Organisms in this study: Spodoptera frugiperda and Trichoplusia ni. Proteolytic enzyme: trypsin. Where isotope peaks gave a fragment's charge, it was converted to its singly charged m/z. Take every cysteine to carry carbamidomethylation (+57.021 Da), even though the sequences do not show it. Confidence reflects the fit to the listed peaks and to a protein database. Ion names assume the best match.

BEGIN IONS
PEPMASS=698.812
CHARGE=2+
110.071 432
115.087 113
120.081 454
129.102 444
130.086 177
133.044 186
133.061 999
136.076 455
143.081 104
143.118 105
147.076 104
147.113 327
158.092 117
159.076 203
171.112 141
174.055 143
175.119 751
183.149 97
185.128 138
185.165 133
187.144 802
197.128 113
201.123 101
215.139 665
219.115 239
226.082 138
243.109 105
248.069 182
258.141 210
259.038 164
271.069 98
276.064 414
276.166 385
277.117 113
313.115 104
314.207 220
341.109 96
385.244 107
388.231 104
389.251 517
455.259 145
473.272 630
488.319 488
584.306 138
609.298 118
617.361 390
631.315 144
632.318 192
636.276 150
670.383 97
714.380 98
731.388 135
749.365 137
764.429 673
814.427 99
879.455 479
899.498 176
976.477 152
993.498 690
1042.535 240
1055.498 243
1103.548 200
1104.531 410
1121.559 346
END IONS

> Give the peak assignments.
y1: 175.119
y2: 276.166
y3: 389.251
y4: 488.319
y5: 617.361
y6: 764.429
y7: 879.455
y8: 993.498
y9: 1121.559
b2: 276.064
y1-NH3: 158.092
y8-NH3: 976.477
y9-H2O: 1103.548
y9-NH3: 1104.531
a2: 248.069
internal VLT: 314.207
immonium F: 120.081
immonium C(cam): 133.044

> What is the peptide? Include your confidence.
DCQNDFEVLTR (99%)

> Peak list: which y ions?
y1, y2, y3, y4, y5, y6, y7, y8 and y9.

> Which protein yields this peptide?
mitogen-activated protein kinase kinase (LOC118262551, A0A9R0EXL0, Spodoptera frugiperda), residues 303 to 313; it is shared, with other genes numbering 2.